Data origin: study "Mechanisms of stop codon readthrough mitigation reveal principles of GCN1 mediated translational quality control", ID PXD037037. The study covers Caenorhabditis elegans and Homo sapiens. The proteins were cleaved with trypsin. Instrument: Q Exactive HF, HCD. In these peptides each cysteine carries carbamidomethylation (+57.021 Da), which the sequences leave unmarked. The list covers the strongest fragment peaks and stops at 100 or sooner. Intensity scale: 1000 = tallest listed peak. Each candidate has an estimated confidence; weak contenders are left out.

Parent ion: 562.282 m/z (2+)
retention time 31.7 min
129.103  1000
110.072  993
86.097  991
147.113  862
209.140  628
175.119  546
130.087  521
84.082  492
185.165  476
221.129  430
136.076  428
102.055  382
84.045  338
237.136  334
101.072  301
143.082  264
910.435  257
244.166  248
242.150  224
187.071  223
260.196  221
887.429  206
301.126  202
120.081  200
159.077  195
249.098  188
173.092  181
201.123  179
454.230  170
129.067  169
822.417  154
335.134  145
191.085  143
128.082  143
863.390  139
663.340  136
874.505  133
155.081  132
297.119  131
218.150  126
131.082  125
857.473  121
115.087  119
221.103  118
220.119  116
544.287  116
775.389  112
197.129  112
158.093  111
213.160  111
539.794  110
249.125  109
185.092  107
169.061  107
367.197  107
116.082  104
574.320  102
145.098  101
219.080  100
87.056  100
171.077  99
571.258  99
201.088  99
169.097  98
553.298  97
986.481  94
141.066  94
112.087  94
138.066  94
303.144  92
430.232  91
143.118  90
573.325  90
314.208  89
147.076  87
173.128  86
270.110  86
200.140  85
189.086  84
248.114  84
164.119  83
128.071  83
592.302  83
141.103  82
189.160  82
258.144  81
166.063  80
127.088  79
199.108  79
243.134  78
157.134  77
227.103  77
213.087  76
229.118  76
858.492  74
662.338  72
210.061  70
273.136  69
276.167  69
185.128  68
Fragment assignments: y1 at 147.11 | y3 at 367.20 | y4 at 454.23 | y5 at 553.30 | y8 at 887.43 | y9 at 986.48 | b2 at 237.14 | b5 at 571.26 | y1-H2O at 129.10 | y1-NH3 at 130.09 | a2 at 209.14 | int(GNY) at 335.13 | imm. K-NH3 at 84.08 | imm. N at 87.06 | imm. H at 110.07 | imm. Y at 136.08
Hits: {"HVGNYVSGYK": "99%"}
Molecular formula: C51H74N14O15
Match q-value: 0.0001
Precursor neutral mass: 1122.549 Da
Residues the ladder does not order: G3-Y5, G8-Y9